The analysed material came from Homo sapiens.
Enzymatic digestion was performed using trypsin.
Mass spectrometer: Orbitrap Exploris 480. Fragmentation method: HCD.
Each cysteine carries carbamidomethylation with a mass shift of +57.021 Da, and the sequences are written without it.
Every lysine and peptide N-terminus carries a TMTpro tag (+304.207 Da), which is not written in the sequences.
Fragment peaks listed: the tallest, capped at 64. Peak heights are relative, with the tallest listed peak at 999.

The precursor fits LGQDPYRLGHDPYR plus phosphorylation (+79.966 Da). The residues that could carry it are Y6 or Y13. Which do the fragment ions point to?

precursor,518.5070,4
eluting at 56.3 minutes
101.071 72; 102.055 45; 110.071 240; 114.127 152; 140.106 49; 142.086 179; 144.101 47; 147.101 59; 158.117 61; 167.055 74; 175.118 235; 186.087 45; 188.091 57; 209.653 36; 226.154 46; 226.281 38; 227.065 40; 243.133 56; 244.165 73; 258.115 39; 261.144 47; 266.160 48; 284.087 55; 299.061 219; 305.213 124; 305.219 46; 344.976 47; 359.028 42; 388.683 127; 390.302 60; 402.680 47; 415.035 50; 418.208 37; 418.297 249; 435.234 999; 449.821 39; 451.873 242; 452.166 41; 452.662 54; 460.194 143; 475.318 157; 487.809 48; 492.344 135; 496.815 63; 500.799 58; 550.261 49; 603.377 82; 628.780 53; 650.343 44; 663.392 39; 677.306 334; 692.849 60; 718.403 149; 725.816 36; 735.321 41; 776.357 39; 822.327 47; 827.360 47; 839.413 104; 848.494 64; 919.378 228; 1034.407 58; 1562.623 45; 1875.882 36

Compatible with y3 at 435.234, y4 at 550.261 and b9++ at 692.849: Y6. Not compatible: Y13. LGQDPY(+79.97)RLGHDPYR, modified at Y6.

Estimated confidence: 0.99
Fragment ions: 101.071 -> imm. Q, 110.071 -> imm. H, 175.118 -> y1, 186.087 -> GQ internal, 305.213 -> whole tag, 390.302 -> a1, 418.208 -> y3-NH3, 418.297 -> b1, 435.234 -> y3, 451.873 -> y10+++, 475.318 -> b2, 550.261 -> y4, 603.377 -> b3, 628.780 -> y9++, 677.306 -> y10++, 692.849 -> b9++, 718.403 -> b4, 725.816 -> y11-H2O++, 827.360 -> y13++, 839.413 -> y7-H2O